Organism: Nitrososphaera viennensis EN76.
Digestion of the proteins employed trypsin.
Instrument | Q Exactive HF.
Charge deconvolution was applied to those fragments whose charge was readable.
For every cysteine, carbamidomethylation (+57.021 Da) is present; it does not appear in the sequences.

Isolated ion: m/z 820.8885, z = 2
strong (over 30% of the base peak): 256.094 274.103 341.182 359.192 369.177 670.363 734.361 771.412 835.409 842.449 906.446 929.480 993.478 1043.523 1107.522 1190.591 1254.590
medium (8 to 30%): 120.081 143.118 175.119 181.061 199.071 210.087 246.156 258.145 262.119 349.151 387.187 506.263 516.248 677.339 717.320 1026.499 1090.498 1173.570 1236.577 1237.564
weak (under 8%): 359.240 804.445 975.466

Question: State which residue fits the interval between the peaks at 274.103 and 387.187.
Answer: Gap of 113.084 observed, consistent with residue mass 113.084 for leucine or isoleucine (L/I).

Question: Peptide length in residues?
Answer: The peptide is 16 residues long.

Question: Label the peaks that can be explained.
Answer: {"175.12": "y1", "246.16": "y2", "359.24": "y3", "677.34": "y6", "734.36": "y7", "835.41": "y8", "906.45": "y9", "993.48": "y10", "1107.52": "y11", "1254.59": "y12", "274.10": "b3", "387.19": "b4", "670.36": "y7-CH4SO", "771.41": "y8-CH4SO", "842.45": "y9-CH4SO", "929.48": "y10-CH4SO", "975.47": "y10-H2O", "1043.52": "y11-CH4SO", "1090.50": "y11-NH3", "1190.59": "y12-CH4SO", "1236.58": "y12-H2O", "1237.56": "y12-NH3", "199.07": "b2-H2O", "256.09": "b3-H2O", "369.18": "b4-H2O", "516.25": "b5-H2O", "717.32": "b7-H2O", "359.19": "a4", "258.15": "internal SGI", "262.12": "internal FN", "349.15": "internal FNS", "120.08": "immonium F"}

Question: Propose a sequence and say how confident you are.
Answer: ESGIFNSATGGNM[Oxidation]LAR (confidence 0.99)

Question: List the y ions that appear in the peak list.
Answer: y1, y2, y3, y6, y7, y8, y9, y10, y11 and y12.